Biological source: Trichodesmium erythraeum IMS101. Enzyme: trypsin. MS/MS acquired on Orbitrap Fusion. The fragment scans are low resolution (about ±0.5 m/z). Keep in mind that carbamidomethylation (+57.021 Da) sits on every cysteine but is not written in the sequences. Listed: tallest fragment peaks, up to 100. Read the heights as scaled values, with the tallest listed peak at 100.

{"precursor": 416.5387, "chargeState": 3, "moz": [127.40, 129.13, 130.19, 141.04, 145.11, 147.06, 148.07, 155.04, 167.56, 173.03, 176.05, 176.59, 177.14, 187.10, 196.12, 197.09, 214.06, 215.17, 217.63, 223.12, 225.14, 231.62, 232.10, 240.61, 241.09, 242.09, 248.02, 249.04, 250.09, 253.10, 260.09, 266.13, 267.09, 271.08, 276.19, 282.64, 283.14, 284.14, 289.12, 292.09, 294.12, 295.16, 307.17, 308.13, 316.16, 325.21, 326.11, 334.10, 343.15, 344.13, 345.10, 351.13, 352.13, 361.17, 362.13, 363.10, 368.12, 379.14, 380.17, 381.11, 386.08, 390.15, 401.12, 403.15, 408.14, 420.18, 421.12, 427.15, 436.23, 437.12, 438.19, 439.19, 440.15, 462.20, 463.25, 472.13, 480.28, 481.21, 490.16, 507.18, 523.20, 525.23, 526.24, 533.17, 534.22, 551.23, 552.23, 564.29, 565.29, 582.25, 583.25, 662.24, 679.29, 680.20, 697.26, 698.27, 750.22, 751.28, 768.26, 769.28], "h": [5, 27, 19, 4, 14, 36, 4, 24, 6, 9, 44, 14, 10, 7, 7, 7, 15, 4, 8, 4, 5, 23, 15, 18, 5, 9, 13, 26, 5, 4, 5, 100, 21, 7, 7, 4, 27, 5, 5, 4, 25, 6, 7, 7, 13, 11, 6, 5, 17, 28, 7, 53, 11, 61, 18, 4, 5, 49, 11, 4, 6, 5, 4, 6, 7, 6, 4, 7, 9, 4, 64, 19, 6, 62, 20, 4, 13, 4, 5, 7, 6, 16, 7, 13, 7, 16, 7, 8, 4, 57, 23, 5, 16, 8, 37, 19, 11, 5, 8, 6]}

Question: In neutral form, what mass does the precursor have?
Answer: 1246.594 Da, which is the difference m/z − 1.00728 multiplied by 3.

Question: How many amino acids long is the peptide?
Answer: Peptide length = 12 residues.

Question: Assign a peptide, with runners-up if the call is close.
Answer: HQITADGSSGFK
Estimated confidence: 0.99

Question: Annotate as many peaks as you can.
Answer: 147.06 [y1 +K] | 294.12 [y2 +F] | 351.13 [y3 +G] | 176.05 [y3 2+] | 438.19 [y4 +S] | 525.23 [y5 +S] | 582.25 [y6 +G] | 697.26 [y7 +D] | 768.26 [y8 +A] | 266.13 [b2 +HQ] | 379.14 [b3 +I] | 480.28 [b4 +T] | 240.61 [b4 2+] | 420.18 [y4-H2O] | 507.18 [y5-H2O] | 248.02 [b2-H2O] | 249.04 [b2-NH3] | 361.17 [b3-H2O] | 462.20 [b4-H2O] | 551.23 [b5 or b11 2+] | 352.13 [y3 isotope] | 380.17 [b3 isotope] | 439.19 [y4 isotope] | 463.25 [b4-H2O isotope] | 481.21 [b4 isotope] | 526.24 [y5 isotope] | 583.25 [y6 isotope] | 698.27 [y7 isotope]